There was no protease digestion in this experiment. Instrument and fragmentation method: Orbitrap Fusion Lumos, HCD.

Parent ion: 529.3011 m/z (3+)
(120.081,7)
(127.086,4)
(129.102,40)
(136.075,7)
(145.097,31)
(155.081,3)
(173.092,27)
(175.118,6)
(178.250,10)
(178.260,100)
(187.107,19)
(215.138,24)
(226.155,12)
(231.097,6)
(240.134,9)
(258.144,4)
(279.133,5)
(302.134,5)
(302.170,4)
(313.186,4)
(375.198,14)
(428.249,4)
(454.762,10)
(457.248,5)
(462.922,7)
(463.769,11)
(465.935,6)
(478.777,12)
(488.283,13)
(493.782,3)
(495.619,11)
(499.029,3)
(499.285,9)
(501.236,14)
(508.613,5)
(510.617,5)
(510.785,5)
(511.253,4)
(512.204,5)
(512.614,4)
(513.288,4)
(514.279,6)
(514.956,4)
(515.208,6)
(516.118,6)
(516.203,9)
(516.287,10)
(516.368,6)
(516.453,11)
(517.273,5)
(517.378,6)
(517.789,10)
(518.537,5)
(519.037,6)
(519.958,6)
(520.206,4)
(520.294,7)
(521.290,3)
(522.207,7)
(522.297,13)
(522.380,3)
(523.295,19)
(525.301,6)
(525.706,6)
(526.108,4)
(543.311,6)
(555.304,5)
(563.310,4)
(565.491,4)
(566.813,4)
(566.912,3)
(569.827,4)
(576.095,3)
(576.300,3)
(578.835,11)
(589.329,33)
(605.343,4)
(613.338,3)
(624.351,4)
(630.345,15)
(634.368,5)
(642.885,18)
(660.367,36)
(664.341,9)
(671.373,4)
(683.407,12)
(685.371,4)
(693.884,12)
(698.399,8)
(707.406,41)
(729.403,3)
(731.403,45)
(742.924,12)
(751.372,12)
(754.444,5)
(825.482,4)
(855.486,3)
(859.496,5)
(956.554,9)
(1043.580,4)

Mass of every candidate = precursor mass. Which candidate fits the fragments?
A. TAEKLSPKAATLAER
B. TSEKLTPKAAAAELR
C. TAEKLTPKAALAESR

Option A. b and y ions that find a matching peak: 23 for A, 8 for B and 10 for C.

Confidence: confident, 99%
Peak labels:
175.12  y(1)
375.20  y(3)
488.28  y(4)
589.33  y(5)
660.37  y(6)
731.40  y(7)
859.50  y(8)
956.55  y(9)
478.78  y(9)^2+
1043.58  y(10)
522.30  y(10)^2+
578.84  y(11)^2+
642.89  y(12)^2+
707.41  y(13)^2+
742.92  y(14)^2+
495.62  y(14)^3+
173.09  b(2)
302.13  b(3)
543.31  b(5)
630.35  b(6)
855.49  b(8)
428.25  b(8)^2+
463.77  b(9)^2+
499.29  b(10)^2+
513.29  y(10)-18^2+
569.83  y(11)-18^2+
634.37  y(12)-17^2+
698.40  y(13)-18^2+
155.08  b(2)-18
525.30  b(5)-18
454.76  b(9)-18^2+
145.10  a(2)
523.30  prec-18^3+
215.14  TL internal
226.16  PK internal
240.13  EK-18 internal
258.14  EK internal
313.19  SPK internal